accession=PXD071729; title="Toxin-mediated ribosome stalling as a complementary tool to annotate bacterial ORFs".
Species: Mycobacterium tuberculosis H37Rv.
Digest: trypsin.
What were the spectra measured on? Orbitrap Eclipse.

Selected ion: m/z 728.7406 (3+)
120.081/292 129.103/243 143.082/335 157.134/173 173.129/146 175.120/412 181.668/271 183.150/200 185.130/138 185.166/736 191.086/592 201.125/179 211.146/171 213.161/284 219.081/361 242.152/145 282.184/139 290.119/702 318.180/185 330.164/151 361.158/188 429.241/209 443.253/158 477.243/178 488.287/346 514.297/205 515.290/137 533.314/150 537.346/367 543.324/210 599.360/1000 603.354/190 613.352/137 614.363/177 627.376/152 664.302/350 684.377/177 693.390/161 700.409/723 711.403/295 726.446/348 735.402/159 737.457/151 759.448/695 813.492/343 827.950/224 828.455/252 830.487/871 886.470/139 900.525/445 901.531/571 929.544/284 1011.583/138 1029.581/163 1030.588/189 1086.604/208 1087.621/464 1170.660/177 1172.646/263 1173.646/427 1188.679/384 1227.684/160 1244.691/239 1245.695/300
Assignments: y3 +GNK 318.180, y5 +GL 488.287, y8 +GTI 759.448, y9 +A 830.487, y10 +V 929.544, y11 +T 1030.588, y12 +G 1087.621, y13 +T 1188.679, b2 +SM 219.081, b3 +A 290.119, b4 +A 361.158, b7 +PIL 684.377, y1-H2O 129.103, y13-H2O 1170.660, a2 191.086, internal-AAV 242.152, internal-API 282.184, internal-PILAAA 537.346
ID: SMAAPILAAAVTGTVAGTIGLGNK 99%
Modified residues: none
Mass error: +0.7 ppm
Intensity explained: 34%
Bond coverage: 12 of 23
Order not fixed by the main ion series: S1-M2, P5-L7, A8-V11, G17-I19, G20-L21, G22-K24
Probable second peptide in the scan: VISELIAIVASGQSLTPEVVR (3+), giving y1 175.120, b2 213.161, b4 429.241, y5 599.360, y6 700.409, b7 726.446, y7 813.492, y8 900.525